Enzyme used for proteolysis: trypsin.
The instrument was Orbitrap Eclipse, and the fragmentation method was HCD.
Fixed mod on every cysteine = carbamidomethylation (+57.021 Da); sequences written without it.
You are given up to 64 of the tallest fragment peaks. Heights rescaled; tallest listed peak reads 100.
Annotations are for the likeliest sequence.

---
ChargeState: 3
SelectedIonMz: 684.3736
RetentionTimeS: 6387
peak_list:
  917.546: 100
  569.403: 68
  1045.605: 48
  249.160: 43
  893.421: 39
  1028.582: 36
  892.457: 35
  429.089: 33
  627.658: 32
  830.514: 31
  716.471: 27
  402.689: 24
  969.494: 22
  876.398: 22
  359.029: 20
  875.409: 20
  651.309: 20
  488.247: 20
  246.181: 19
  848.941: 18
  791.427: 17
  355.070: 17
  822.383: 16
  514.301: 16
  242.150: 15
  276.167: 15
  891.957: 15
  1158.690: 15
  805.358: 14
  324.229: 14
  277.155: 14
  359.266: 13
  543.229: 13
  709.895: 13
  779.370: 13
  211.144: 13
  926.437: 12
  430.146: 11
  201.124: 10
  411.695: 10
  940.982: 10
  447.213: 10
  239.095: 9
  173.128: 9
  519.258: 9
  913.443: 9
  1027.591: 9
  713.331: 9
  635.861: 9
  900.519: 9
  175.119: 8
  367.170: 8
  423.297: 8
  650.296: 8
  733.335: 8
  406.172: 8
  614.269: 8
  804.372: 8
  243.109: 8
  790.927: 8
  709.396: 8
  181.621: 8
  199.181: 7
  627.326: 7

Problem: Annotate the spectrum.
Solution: 246.181: y2, 359.266: y3, 569.403: y5, 716.471: y6, 830.514: y7, 917.546: y8, 1045.605: y9, 1158.690: y10, 277.155: b2, 519.258: b5, 650.296: b6, 822.383: b8, 893.421: b9, 900.519: y8-NH3, 1027.591: y9-H2O, 1028.582: y9-NH3, 514.301: y9-H2O^2+, 733.335: b7-H2O, 804.372: b8-H2O, 805.358: b8-NH3, 875.409: b9-H2O, 876.398: b9-NH3, 249.160: a2, 211.144: internal PL, 242.150: internal LQ, 243.109: internal GNA, 324.229: internal PLL, 406.172: internal YGNA, 423.297: internal PLLV

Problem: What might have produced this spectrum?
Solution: LYGNAMTAALQSNFPLLVK 99%
Probably mixed in: SLVDLQDELLFQYPDTR [z=3] - 175.119: y1, 201.124: b2, 276.167: y2, 488.247: y4, 651.309: y5, 779.370: y6, 926.437: y7